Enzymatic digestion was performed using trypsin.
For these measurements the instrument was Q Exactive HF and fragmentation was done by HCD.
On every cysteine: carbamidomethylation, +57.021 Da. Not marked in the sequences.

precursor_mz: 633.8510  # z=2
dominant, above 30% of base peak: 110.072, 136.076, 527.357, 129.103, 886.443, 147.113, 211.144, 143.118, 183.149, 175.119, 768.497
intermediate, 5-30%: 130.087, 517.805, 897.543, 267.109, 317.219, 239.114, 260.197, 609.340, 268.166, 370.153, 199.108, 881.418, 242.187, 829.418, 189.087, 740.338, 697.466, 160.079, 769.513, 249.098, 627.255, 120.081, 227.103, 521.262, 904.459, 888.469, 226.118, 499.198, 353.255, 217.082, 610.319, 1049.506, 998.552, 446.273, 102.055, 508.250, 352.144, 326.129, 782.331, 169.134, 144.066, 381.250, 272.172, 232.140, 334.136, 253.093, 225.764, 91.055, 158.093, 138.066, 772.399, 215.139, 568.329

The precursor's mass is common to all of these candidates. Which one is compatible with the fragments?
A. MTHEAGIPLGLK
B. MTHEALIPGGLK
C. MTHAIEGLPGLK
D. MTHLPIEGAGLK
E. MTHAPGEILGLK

Choice A (MTHEAGIPLGLK). How many b and y ions match? 13 for A, 10 for B, 9 for C, 7 for D and 7 for E.

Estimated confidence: confident
Peak assignments: [(147.113, "y1"), (260.197, "y2"), (317.219, "y3"), (527.357, "y5"), (697.466, "y7"), (768.497, "y8"), (897.543, "y9"), (517.805, "y10^2+"), (568.329, "y11^2+"), (370.153, "b3"), (499.198, "b4"), (627.255, "b6"), (740.338, "b7"), (129.103, "y1-H2O"), (130.087, "y1-NH3"), (242.187, "y2-H2O"), (352.144, "b3-H2O"), (268.166, "GIP internal"), (381.250, "GIPL internal"), (102.055, "imm(E)"), (110.072, "imm(H)")]
Further peaks fit a co-eluting peptide: DTYGGYYTLGR/2 at m/z 633.29, with y1 175.119, b2 217.082, y2 232.140, y4 446.273, y5 609.340, y6 772.399, y7 829.418, y8 886.443, y9 1049.506